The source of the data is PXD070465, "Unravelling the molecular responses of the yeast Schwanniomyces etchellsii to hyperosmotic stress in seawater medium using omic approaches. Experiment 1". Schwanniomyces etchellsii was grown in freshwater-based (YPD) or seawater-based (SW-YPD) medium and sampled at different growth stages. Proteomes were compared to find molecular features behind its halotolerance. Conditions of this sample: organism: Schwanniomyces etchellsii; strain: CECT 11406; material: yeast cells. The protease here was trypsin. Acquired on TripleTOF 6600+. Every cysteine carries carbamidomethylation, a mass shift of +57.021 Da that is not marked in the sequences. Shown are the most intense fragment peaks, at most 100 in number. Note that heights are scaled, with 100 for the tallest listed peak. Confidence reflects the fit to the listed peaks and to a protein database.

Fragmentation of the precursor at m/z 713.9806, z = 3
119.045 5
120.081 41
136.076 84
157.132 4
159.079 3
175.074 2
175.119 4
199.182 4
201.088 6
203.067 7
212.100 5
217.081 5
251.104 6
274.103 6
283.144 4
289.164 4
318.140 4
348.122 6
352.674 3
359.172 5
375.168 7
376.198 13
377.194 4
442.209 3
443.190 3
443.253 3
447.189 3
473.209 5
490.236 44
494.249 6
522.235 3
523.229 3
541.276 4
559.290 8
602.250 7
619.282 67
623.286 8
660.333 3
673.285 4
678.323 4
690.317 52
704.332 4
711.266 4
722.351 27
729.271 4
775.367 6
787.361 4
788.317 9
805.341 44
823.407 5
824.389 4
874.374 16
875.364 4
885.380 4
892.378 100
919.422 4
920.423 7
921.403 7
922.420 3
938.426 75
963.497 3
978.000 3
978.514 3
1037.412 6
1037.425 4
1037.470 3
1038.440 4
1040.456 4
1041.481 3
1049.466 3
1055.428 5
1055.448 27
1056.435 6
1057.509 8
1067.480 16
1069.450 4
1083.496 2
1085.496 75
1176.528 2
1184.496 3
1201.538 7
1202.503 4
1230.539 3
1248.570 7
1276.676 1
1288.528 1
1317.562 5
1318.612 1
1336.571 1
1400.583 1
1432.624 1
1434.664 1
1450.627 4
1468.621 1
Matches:
1. YPNFTVTDFYSDAENSNR (prob. 0.98)
Modified residues: none | Formula: C94H130N24O34 | Monoisotopic mass: 2138.9181 Da | Explained intensity: 83% | Backbone bonds with an ion: 15 of 17 | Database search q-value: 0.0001 | Observed mass: 2138.920 Da
Annotation: 120.081: immonium F, 136.076: immonium Y, 175.074: SD-CO internal, 175.119: y1, 201.088: AE internal, 203.067: SD internal, 217.081: TD internal, 251.104: YS internal, 274.103: SDA internal, 289.164: y2, 359.172: y3-NH3, 375.168: b3, 376.198: y3, 473.209: y4-NH3, 490.236: y4, 522.235: b4, 559.290: PNFTV internal, 602.250: y5-NH3, 619.282: y5, 623.286: b5, 660.333: PNFTVT internal, 673.285: y6-NH3, 690.317: y6, 704.332: b6-H2O, 722.351: b6, 788.317: y7-NH3, 805.341: y7, 823.407: b7, 874.374: y8-H2O, 875.364: y8-NH3, 892.378: y8, 920.423: b8-H2O, 921.403: b8-NH3, 938.426: b8, 1037.425: y9-H2O, 1055.448: y9, 1057.509: a9, 1067.480: b9-H2O, 1085.496: b9, 1184.496: y10-H2O, 1202.503: y10, 1230.539: b10-H2O, 1248.570: b10, 1317.562: b11-H2O, 1400.583: y12-H2O, 1432.624: b12-H2O, 1450.627: b12